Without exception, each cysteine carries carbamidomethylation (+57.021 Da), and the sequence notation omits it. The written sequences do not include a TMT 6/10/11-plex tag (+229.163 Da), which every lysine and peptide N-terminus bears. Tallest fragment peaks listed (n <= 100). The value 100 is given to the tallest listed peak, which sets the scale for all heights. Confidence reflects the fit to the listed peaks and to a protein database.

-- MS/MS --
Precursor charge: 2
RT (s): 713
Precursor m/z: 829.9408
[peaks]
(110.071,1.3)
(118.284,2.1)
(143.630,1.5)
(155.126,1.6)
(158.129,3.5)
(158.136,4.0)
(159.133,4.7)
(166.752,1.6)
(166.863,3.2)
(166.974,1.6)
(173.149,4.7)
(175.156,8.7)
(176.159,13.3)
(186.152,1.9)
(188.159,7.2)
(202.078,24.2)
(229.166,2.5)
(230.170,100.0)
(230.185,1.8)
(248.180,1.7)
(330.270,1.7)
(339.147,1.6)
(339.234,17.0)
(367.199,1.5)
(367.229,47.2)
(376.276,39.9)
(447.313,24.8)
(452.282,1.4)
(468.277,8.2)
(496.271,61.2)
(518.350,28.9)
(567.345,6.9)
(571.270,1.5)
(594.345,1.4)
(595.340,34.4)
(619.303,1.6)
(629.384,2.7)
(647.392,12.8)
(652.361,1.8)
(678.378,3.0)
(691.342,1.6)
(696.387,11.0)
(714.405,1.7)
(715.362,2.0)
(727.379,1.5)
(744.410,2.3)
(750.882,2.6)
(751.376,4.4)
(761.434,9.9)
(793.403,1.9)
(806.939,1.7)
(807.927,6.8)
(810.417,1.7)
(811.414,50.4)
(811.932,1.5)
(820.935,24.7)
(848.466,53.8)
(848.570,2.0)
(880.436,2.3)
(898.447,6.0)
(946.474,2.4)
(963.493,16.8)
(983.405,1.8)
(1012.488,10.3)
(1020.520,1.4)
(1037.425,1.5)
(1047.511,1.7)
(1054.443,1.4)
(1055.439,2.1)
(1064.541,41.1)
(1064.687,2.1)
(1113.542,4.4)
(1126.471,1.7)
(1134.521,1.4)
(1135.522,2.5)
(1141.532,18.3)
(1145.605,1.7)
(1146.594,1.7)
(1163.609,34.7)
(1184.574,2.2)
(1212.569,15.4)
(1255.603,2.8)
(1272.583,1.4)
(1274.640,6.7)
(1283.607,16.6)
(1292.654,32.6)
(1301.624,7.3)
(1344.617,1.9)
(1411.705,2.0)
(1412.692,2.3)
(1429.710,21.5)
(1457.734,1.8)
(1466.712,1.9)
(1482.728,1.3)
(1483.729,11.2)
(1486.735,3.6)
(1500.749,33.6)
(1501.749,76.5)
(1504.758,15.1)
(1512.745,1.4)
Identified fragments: y(1) at 376.276, y(2) at 447.313, y(3) at 518.350, y(4) at 647.392, y(5) at 761.434, y(6) at 848.466, y(7) at 963.493, y(8) at 1064.541, y(9) at 1163.609, y(10) at 1292.654, b(1) at 367.229, b(2) at 496.271, b(3) at 595.340, b(4) at 696.387, b(5) at 811.414, b(6) at 898.447, b(7) at 1012.488, b(8) at 1141.532, b(8)²⁺ at 571.270, b(9) at 1212.569, b(10) at 1283.607, y(4)-H2O at 629.384, y(5)-NH3 at 744.410, y(7)-NH3 at 946.474, y(8)-NH3 at 1047.511, y(9)-H2O at 1145.605, y(9)-NH3 at 1146.594, y(10)-H2O at 1274.640, b(4)-H2O at 678.378, b(5)-H2O at 793.403, b(6)-H2O at 880.436, a(1) at 339.234, a(2) at 468.277, a(3) at 567.345, a(8) at 1113.542, a(9) at 1184.574, a(10) at 1255.603, precursor-H2O²⁺ at 820.935, imm. H at 110.071, intact tag at 230.170
Candidate sequences:
1) HEVTDSNEAAK, almost certain
Chemical formula: C64[13C]8H117N17[15N]2O25
Precursor error: -0.4 ppm
Matched intensity: 70%
Bonds covered: 10 of 10
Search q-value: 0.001
Neutral mass: 1657.867 Da

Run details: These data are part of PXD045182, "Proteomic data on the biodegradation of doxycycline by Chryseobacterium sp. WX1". The origin of the sample is Chryseobacterium sp. P567. Recorded for this sample: strain: WX1; material: cells; time: 24 h; medium: doxycycline degradation medium. Enzyme: trypsin. MS/MS on Orbitrap Exploris 480, fragmentation by HCD.